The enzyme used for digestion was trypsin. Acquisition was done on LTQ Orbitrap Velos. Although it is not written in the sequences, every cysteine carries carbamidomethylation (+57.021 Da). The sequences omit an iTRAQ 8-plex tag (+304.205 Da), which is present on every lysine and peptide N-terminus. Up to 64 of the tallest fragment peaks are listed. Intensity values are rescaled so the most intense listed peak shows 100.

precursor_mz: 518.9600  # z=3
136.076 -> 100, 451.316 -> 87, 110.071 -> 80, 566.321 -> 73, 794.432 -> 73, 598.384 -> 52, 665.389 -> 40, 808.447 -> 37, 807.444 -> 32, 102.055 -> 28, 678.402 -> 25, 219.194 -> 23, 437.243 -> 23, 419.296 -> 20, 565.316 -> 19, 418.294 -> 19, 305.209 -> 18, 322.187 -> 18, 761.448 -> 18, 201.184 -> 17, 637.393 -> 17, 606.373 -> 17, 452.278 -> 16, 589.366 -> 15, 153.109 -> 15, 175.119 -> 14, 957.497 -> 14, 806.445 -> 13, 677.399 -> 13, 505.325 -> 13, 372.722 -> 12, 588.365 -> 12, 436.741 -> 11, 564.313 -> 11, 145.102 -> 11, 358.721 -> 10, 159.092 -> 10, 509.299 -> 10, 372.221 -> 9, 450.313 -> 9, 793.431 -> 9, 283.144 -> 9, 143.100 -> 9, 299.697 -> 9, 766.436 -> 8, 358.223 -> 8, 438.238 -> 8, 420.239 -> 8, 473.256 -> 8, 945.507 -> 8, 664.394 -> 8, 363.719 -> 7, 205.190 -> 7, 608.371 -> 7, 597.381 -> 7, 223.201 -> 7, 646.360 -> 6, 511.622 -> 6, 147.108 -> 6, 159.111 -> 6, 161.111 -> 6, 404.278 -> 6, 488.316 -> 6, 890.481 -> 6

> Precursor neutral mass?
1553.858 Da, from (m/z − 1.00728) × 3.

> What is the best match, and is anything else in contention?
1. FGGVEYFK (0.99)

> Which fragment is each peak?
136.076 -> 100 [immonium Y], 451.316 -> 87 [y1], 110.071 -> 80 [unknown], 566.321 -> 73 [b3], 794.432 -> 73 [b5], 598.384 -> 52 [y2], 665.389 -> 40 [b4], 808.447 -> 37 [unknown], 807.444 -> 32 [unknown], 102.055 -> 28 [immonium E], 678.402 -> 25 [unknown], 219.194 -> 23 [unknown], 437.243 -> 23 [unknown], 419.296 -> 20 [unknown], 565.316 -> 19 [unknown], 418.294 -> 19 [unknown], 305.209 -> 18 [whole tag], 322.187 -> 18 [unknown], 761.448 -> 18 [y3], 201.184 -> 17 [unknown], 637.393 -> 17 [a4], 606.373 -> 17 [unknown], 452.278 -> 16 [b1], 589.366 -> 15 [unknown], 153.109 -> 15 [unknown], 175.119 -> 14 [unknown], 957.497 -> 14 [b6], 806.445 -> 13 [unknown], 677.399 -> 13 [unknown], 505.325 -> 13 [unknown], 372.722 -> 12 [unknown], 588.365 -> 12 [unknown], 436.741 -> 11 [y4-H2O²⁺], 564.313 -> 11 [unknown], 145.102 -> 11 [unknown], 358.721 -> 10 [unknown], 159.092 -> 10 [unknown], 509.299 -> 10 [b2], 372.221 -> 9 [unknown], 450.313 -> 9 [unknown], 793.431 -> 9 [unknown], 283.144 -> 9 [unknown], 143.100 -> 9 [unknown], 299.697 -> 9 [y2²⁺], 766.436 -> 8 [a5], 358.223 -> 8 [unknown], 438.238 -> 8 [unknown], 420.239 -> 8 [unknown], 473.256 -> 8 [unknown], 945.507 -> 8 [unknown], 664.394 -> 8 [unknown], 363.719 -> 7 [unknown], 205.190 -> 7 [unknown], 608.371 -> 7 [unknown], 597.381 -> 7 [unknown], 223.201 -> 7 [unknown], 646.360 -> 6 [unknown], 511.622 -> 6 [unknown], 147.108 -> 6 [unknown], 159.111 -> 6 [unknown], 161.111 -> 6 [unknown], 404.278 -> 6 [unknown], 488.316 -> 6 [unknown], 890.481 -> 6 [y4]

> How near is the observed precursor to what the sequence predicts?
Calculated m/z: 518.9641; error: -7.8 ppm.

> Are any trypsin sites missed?
No, none.

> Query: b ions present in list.
b1, b2, b3, b4, b5 and b6.

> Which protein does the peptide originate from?
Mitochondrial phosphate carrier protein (PTTT1_LOCUS47326, A0A8J9SF90), residues 40 to 47.